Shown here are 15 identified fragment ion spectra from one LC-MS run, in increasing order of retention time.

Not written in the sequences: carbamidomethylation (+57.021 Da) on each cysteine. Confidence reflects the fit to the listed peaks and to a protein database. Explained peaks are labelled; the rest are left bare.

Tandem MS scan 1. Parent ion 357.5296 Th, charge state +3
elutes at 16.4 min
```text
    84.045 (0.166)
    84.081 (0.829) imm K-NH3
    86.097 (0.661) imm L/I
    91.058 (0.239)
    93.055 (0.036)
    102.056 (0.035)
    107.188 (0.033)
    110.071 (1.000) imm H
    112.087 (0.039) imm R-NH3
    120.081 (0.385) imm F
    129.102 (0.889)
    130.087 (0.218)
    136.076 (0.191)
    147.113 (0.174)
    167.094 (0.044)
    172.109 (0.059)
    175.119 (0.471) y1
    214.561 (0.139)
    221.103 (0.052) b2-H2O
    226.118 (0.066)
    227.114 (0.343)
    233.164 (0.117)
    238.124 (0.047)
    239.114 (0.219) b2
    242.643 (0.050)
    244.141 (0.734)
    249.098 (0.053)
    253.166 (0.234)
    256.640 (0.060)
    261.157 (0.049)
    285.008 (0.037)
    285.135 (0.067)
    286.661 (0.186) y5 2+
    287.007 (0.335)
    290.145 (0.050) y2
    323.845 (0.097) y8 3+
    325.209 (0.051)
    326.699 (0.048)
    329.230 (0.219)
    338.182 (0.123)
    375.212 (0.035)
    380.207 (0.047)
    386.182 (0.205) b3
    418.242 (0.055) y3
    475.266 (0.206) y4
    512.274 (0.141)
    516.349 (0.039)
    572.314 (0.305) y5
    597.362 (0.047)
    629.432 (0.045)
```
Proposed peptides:
#1 THFIPGKDR [confident, 99%]

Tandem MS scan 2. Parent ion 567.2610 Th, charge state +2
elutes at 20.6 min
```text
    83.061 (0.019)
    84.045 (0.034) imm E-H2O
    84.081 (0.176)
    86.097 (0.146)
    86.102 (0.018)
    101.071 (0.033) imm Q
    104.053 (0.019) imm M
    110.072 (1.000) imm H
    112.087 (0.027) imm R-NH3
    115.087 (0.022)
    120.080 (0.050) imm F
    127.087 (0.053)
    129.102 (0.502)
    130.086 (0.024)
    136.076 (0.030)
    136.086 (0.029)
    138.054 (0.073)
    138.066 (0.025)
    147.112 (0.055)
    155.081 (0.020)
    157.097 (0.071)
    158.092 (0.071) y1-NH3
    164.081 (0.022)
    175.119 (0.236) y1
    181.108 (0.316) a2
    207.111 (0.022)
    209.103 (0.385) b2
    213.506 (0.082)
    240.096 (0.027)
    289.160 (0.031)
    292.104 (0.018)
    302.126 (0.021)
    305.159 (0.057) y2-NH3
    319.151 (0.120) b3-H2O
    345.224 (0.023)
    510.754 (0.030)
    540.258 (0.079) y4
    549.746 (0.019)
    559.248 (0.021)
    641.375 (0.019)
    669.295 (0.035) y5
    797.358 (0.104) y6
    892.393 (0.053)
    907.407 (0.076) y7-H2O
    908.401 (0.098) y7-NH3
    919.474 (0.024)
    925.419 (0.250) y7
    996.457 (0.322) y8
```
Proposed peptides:
#1 HAQQESMFR [confident, 99%]

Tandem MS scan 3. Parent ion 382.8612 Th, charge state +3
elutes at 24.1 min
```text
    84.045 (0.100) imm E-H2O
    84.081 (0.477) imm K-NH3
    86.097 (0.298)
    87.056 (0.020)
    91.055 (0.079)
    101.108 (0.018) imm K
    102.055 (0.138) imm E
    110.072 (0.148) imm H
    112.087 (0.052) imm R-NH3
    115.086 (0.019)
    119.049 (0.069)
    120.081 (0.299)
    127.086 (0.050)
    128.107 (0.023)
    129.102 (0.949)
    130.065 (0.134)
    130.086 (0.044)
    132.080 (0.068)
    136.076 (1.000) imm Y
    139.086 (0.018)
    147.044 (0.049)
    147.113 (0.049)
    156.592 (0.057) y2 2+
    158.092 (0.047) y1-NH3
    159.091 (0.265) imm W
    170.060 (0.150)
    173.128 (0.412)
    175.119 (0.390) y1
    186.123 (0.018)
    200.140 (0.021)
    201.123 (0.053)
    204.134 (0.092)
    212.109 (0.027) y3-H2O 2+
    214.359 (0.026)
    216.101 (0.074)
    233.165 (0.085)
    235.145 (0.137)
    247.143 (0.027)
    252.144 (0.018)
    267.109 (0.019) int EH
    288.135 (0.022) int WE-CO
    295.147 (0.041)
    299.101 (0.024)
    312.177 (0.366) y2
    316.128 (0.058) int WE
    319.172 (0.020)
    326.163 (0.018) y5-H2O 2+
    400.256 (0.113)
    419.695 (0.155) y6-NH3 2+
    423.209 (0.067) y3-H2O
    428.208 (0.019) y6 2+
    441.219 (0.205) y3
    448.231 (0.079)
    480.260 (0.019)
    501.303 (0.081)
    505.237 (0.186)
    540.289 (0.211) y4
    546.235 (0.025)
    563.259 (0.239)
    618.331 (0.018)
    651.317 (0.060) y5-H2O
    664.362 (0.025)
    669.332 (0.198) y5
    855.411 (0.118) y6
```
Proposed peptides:
#1 YKWEVEHR [confident, 99%]

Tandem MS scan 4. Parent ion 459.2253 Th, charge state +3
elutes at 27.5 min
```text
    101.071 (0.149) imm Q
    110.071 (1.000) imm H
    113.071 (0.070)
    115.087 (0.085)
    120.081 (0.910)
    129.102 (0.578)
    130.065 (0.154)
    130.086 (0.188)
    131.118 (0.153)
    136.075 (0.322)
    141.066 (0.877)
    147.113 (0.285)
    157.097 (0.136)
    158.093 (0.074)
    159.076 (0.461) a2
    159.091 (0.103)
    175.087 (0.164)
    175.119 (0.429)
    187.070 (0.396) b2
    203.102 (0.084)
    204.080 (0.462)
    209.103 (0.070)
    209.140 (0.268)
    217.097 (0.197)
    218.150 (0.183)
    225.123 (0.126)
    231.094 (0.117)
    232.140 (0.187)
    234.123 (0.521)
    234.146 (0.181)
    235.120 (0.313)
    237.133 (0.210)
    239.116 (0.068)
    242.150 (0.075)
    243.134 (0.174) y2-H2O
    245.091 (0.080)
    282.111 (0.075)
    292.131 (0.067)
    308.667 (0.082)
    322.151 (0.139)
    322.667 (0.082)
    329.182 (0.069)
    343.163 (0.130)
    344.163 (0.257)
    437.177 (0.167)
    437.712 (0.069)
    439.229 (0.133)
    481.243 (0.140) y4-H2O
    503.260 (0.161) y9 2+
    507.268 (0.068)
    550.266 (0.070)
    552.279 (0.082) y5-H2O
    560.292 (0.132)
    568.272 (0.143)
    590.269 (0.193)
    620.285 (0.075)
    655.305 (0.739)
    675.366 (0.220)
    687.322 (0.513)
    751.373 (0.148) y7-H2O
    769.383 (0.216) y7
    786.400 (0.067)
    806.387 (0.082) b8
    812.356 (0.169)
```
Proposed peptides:
#1 ADSPHVAQAHTEL [probable, 90%]

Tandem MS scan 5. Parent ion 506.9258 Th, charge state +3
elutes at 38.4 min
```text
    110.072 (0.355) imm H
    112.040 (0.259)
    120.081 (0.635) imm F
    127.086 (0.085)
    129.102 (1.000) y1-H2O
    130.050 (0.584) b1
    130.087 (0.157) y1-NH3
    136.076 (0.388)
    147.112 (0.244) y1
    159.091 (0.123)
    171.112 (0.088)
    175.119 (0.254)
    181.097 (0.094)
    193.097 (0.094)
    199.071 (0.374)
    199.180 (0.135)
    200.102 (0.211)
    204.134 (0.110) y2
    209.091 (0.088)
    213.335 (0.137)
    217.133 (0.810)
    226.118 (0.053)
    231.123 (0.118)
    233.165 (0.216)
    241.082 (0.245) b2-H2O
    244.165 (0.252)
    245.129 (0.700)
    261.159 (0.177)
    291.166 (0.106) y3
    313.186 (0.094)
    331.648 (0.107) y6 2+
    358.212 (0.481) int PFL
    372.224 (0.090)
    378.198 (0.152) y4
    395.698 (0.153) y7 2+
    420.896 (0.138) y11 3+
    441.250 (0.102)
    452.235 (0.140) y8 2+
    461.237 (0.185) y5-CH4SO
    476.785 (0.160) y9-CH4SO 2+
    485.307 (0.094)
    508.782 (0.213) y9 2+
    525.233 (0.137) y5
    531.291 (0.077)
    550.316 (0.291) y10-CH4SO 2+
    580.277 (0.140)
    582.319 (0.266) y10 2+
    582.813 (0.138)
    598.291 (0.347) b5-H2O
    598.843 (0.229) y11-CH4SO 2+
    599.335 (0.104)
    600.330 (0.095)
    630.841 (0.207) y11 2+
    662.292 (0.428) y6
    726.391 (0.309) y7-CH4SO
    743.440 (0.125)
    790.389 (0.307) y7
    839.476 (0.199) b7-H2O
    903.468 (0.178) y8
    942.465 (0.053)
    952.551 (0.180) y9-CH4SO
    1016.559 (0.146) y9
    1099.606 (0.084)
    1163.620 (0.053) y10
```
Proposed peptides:
#1 (ac)-SEPFLIKHM(ox)SSGK [confident, 99%]

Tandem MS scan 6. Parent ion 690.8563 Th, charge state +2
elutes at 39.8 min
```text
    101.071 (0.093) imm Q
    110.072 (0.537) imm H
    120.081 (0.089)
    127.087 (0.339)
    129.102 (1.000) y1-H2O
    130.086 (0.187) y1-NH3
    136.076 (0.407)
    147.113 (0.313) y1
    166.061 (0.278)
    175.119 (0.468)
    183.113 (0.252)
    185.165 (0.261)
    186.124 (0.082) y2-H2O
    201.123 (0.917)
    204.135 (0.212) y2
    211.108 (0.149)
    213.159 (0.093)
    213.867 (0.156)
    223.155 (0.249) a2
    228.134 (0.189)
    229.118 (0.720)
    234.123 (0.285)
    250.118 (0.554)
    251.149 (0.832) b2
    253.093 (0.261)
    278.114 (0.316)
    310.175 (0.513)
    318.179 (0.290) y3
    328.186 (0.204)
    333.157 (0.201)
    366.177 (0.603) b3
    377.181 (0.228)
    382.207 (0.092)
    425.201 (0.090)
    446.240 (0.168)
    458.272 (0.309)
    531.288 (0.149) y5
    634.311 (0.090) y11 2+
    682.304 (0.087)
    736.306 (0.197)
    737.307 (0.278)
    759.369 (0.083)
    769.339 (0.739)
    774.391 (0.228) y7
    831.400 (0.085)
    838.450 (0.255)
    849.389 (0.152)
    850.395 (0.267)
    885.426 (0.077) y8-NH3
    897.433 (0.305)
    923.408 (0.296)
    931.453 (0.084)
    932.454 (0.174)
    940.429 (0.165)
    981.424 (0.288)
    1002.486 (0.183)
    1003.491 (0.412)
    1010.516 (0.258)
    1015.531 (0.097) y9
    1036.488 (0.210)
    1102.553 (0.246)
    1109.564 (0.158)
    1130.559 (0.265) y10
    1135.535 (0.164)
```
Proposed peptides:
#1 LHDIQGWNVNGK [confident, 99%]

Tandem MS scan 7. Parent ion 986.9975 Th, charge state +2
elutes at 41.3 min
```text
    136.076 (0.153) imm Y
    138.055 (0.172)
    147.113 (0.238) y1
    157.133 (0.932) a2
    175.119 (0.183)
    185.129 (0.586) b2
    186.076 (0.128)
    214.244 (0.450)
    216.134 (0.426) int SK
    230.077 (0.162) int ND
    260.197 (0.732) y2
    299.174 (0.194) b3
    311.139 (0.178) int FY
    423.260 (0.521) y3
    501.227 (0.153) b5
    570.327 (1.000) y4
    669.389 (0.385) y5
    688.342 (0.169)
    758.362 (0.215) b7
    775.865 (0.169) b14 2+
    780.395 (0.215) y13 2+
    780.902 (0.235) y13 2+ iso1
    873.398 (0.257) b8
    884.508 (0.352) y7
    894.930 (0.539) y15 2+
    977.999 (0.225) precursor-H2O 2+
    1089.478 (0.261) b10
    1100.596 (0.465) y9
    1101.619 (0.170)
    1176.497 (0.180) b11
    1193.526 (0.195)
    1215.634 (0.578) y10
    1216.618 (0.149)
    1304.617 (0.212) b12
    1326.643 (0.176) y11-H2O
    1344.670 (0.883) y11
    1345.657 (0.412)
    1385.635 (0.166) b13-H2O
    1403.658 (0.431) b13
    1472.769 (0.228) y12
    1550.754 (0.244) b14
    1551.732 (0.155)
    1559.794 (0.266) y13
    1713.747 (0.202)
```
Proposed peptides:
#1 ALNDSKEDSESKVFYLK [confident, 99%]

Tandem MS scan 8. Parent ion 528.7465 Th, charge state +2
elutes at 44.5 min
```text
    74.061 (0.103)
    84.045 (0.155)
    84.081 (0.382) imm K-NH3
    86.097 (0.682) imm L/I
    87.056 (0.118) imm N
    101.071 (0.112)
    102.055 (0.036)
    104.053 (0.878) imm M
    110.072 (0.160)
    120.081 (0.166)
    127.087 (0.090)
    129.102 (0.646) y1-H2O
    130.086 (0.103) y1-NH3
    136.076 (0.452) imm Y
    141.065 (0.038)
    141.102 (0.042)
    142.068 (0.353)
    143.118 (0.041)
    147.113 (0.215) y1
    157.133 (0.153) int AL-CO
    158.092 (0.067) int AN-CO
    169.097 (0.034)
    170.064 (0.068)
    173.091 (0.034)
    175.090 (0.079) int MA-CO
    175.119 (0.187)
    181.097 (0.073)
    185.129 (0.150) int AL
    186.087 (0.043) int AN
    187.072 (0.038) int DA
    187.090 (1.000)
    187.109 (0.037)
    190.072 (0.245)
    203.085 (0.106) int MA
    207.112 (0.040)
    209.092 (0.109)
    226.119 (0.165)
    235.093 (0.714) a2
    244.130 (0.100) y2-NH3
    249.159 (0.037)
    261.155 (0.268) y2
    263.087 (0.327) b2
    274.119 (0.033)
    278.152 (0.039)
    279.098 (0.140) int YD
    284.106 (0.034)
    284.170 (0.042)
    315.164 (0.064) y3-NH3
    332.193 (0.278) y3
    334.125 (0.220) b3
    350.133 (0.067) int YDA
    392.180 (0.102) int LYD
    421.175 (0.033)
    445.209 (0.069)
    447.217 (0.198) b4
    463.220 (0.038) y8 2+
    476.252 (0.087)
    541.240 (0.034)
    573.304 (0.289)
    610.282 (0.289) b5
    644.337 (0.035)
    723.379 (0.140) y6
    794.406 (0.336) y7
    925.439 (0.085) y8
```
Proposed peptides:
#1 MMALYDANK [confident, 99%]

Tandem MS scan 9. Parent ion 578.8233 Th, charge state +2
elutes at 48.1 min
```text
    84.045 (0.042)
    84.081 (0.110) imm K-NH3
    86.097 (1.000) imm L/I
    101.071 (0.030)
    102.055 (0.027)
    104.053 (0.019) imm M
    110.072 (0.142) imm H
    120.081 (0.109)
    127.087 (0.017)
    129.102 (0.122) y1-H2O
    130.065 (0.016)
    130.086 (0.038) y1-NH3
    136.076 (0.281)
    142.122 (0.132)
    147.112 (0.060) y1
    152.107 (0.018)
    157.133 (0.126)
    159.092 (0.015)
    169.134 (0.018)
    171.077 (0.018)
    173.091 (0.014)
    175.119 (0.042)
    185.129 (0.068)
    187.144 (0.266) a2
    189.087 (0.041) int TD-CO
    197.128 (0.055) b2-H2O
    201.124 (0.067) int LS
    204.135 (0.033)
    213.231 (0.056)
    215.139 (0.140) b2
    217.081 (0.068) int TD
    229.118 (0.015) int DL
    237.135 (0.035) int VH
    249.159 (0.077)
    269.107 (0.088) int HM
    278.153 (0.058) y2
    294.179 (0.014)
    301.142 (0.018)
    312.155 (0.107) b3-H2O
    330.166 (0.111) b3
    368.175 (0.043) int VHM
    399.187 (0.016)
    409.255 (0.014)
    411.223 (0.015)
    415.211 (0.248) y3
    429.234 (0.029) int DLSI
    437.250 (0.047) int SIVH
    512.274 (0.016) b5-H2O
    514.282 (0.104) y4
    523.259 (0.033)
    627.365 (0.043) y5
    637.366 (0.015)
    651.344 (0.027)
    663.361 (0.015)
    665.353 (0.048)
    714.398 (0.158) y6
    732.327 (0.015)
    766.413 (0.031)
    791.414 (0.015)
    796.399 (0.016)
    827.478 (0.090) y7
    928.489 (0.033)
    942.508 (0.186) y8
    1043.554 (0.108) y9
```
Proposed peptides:
#1 ITDLSIVHMK [confident, 99%]

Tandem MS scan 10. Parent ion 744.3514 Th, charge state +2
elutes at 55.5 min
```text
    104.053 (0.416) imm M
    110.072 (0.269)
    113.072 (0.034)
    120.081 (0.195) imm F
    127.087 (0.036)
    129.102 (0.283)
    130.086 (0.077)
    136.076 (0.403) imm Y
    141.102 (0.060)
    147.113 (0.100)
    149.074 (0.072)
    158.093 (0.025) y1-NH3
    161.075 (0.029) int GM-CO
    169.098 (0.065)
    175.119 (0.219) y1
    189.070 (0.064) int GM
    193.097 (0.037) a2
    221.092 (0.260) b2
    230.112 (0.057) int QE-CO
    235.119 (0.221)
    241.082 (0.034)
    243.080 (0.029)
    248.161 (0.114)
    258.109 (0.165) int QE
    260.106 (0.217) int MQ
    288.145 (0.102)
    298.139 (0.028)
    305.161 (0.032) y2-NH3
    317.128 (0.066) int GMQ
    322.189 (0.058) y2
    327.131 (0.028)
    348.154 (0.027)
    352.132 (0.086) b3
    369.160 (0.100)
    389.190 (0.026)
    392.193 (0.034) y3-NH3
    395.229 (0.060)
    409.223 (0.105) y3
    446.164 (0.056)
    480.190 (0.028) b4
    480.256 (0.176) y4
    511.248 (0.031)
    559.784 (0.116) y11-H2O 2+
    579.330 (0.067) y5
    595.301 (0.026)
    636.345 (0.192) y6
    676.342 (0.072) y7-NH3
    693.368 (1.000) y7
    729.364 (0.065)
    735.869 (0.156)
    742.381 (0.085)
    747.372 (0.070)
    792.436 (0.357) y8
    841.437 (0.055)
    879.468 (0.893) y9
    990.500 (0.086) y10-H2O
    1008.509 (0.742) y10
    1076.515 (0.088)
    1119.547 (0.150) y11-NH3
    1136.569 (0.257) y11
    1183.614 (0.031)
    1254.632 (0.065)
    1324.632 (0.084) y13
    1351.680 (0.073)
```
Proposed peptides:
#1 YGMQESVGGVASFR [confident, 99%]
Likely interfering peptide: HPAENVVFAEFTK [z=2] - y1 147.113, b2 235.119, y2 248.161, y3 395.229, y6 742.381, y11 1254.632, y12 1351.680

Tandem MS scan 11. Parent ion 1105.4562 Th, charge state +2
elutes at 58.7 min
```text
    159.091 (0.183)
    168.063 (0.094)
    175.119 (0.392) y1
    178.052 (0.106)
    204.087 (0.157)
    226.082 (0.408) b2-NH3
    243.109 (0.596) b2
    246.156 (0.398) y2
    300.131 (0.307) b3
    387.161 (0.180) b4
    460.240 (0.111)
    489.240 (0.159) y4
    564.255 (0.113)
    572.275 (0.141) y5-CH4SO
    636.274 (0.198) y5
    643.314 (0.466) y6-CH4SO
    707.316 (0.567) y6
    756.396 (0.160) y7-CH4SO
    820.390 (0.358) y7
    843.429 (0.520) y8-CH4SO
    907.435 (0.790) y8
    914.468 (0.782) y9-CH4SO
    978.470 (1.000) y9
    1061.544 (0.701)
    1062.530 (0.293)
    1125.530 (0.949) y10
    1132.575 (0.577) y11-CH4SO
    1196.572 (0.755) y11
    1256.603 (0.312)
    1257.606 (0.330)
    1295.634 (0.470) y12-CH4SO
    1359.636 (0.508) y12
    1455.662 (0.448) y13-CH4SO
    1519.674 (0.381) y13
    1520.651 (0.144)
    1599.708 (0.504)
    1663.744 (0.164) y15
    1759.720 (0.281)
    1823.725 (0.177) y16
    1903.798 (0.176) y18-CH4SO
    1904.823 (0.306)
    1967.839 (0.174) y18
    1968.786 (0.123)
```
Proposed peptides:
#1 NQGSCGSCYAFASLAM(ox)NEAR [confident, 99%]

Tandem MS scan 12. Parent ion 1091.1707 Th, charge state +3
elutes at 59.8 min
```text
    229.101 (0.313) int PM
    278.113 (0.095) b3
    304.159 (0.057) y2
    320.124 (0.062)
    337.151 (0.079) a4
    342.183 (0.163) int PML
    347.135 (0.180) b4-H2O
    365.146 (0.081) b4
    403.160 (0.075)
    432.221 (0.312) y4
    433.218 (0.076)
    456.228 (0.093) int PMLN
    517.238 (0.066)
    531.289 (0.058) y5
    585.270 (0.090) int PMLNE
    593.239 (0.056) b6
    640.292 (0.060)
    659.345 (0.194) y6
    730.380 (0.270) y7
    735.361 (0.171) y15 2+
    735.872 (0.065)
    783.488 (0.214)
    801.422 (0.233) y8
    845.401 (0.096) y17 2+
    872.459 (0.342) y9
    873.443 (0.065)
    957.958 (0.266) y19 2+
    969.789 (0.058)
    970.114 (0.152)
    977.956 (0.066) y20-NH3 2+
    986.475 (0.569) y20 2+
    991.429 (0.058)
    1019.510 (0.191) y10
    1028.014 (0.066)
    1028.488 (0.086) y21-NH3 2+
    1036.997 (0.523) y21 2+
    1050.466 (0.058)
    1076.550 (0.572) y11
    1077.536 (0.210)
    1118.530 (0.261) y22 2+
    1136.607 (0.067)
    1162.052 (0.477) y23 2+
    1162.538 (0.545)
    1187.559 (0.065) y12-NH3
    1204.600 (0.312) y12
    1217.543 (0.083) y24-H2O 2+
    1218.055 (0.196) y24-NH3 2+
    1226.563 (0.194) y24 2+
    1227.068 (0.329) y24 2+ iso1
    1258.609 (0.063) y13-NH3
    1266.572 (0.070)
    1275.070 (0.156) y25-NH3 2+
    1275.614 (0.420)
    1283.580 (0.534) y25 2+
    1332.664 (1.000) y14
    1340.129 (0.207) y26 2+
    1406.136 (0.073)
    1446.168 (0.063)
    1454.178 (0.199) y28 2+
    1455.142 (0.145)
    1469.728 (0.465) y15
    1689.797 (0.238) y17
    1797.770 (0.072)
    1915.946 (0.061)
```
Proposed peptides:
#1 YGGSPMLNESYTGPQGYHGAQGFAAAQVGAER [confident, 99%]

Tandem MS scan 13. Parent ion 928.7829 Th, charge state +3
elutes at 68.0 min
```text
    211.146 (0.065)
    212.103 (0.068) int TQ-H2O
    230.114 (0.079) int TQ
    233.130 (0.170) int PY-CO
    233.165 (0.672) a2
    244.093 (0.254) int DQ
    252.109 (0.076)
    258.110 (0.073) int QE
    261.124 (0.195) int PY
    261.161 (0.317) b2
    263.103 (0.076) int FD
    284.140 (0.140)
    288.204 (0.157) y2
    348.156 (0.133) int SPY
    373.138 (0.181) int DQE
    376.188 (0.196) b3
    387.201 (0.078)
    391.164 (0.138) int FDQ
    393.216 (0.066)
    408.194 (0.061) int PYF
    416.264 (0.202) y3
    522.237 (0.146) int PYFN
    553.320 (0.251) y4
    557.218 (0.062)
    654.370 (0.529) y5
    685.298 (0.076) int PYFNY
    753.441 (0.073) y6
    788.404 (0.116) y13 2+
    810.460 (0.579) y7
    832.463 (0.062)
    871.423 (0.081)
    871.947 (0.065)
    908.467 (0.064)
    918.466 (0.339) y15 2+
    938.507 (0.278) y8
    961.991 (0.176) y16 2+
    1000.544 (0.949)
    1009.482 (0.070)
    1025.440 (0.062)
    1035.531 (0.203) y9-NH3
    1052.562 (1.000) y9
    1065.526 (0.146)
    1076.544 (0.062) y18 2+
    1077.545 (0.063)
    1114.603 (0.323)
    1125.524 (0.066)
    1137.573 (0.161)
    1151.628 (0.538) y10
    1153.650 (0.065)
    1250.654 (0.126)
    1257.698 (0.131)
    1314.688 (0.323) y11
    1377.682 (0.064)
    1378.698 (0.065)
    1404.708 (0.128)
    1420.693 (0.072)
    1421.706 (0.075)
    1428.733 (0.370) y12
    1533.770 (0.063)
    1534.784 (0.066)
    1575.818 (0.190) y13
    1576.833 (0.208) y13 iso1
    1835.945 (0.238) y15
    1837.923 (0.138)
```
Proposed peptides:
#1 IFDQETQSPYFNYVNQGVTHQIR [confident, 99%]

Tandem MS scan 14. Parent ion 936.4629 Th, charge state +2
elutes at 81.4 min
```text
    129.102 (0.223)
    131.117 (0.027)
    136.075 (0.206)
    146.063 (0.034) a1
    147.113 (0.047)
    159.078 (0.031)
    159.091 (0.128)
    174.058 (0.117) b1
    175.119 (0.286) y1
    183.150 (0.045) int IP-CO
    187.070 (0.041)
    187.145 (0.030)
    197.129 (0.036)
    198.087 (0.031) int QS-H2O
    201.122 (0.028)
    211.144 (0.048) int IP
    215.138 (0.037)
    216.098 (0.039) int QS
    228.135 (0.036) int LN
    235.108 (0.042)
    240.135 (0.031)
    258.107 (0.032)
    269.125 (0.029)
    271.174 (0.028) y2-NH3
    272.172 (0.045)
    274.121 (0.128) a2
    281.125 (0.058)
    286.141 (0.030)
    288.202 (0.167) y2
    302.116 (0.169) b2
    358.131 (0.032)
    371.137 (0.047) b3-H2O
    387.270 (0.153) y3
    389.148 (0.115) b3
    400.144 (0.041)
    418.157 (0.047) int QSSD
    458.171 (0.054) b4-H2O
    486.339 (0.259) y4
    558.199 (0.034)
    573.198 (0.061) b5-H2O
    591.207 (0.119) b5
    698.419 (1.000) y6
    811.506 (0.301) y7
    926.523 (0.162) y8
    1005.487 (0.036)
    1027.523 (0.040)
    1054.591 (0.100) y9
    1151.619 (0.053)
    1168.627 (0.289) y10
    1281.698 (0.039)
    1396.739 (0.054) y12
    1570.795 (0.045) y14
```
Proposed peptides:
#1 (ac)-MQSSDLNQDIPDVVIR [confident, 99%]

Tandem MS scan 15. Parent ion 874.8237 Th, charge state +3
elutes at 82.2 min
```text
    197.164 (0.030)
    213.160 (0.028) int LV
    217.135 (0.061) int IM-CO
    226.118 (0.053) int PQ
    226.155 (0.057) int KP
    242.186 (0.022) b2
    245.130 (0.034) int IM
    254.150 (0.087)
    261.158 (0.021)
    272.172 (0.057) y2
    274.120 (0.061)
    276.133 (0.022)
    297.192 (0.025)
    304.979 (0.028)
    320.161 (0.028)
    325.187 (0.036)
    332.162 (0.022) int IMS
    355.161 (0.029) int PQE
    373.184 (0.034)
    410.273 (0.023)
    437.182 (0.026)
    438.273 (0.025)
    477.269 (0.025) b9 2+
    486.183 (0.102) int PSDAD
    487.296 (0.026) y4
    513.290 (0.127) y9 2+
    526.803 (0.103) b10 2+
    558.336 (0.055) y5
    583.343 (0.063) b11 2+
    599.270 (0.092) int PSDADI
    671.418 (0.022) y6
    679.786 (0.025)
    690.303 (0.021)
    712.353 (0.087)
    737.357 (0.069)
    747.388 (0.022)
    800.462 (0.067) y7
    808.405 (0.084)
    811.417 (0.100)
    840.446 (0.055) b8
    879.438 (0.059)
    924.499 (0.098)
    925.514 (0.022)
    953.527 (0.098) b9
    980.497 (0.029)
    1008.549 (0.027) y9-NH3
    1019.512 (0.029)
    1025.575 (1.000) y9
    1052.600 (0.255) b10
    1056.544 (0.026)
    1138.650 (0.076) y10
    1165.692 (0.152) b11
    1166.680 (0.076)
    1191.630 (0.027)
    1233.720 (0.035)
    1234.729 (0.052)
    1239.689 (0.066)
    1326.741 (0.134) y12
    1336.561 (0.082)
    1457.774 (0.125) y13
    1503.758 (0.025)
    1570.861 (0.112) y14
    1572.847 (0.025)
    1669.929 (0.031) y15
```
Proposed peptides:
#1 KIPSDADILVIMSTIPQELASKPR [confident, 99%]

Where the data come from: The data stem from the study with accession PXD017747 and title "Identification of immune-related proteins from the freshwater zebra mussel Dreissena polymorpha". This one is from Dreissena polymorpha. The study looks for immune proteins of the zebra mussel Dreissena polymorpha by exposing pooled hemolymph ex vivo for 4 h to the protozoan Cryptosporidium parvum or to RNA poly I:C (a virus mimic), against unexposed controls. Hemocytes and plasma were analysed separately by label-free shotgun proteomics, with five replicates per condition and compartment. Hemolymph centrifuged into hemocytes (Tri-reagent extraction) and plasma (acetone precipitation); short SDS-PAGE migration, single band, trypsin digestion; nanoLC C18 90 min gradient, Q Exactive HF data-dependent Top20, spectral counting. Peptides were generated by digestion with trypsin. The peptides were measured on Q Exactive HF.